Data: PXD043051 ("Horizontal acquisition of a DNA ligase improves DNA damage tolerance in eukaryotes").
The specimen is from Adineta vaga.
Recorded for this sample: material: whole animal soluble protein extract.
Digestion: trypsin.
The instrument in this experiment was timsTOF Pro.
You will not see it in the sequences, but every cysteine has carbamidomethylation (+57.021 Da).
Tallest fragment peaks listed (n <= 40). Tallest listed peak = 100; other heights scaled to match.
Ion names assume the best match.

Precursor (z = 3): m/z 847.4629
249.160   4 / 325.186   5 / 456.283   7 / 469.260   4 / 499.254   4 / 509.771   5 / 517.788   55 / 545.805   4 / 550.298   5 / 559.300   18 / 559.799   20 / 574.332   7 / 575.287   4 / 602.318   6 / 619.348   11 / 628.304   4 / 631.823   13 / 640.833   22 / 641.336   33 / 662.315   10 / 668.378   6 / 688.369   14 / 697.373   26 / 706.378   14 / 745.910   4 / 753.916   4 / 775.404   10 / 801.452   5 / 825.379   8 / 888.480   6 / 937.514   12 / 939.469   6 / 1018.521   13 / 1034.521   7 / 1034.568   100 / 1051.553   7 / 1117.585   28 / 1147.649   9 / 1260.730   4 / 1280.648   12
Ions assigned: 1034.568: y9, 517.788: y9 2+, 1117.585: b11, 688.369: b6-H2O, 706.378: b6, 1018.521: b10, 1280.648: b12, 937.514: y8, 619.348: b5, 1147.649: y10, 456.283: b4, 574.332: y10 2+, 602.318: b5-NH3, 668.378: internal PPVINF, 325.186: b3-H2O, 1260.730: y11, 469.260: y8 2+, 628.304: y5, 575.287: internal PTGGVY
Suggested sequence: QTIIYSPTGGVYILPPVINFYGK
ID confidence: 0.45
Other candidates: QTIIYSPTGGVYIIPPVINFYGK (0.45)
These differ only by I and L, which have the same mass.